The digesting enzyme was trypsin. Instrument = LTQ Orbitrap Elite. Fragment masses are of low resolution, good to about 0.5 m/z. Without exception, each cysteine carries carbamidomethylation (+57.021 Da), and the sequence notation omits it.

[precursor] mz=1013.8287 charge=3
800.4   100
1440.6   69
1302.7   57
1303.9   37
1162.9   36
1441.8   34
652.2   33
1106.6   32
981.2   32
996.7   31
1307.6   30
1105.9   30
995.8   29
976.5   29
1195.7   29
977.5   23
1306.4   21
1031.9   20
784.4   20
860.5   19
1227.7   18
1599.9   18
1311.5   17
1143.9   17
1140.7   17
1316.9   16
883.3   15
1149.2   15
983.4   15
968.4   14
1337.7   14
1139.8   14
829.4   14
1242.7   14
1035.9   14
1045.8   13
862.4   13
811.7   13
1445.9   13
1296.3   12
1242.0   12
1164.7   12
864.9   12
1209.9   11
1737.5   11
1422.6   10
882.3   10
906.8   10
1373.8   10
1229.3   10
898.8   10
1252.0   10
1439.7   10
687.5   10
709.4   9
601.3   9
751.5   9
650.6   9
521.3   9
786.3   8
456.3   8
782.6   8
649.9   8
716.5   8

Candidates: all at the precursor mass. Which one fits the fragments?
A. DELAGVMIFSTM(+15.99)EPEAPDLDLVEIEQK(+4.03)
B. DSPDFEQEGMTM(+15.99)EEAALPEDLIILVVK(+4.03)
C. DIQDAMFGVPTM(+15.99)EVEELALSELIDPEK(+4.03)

Best fit: A

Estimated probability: 0.99
Fragment annotation: y4 (521.3), y7 +LVE (862.4), y8 +D (977.5), y11 +PDL (1302.7), y11(2+) (652.2), y12 +A (1373.8), y12(2+) (687.5), y14 +PE (1599.9), y14(2+) (800.4), y15(2+) +E (864.9), y19(2+) (1105.9), y20(2+) +I (1162.9), y23(2+) +GVM (1306.4), b7 (716.5), b8 +I (829.4), b9 +F (976.5), b11 +ST (1164.7), b12 +M(+15.99) (1311.5), b13 +E (1440.6), b19(2+) (1031.9), b22(2+) +DLV (1195.7), b24(2+) +EI (1316.9), b13-H2O (1422.6), b16-H2O(2+) (860.5), b24-H2O(2+) (1307.6), y11 iso1 (1303.9), b13 iso1 (1441.8)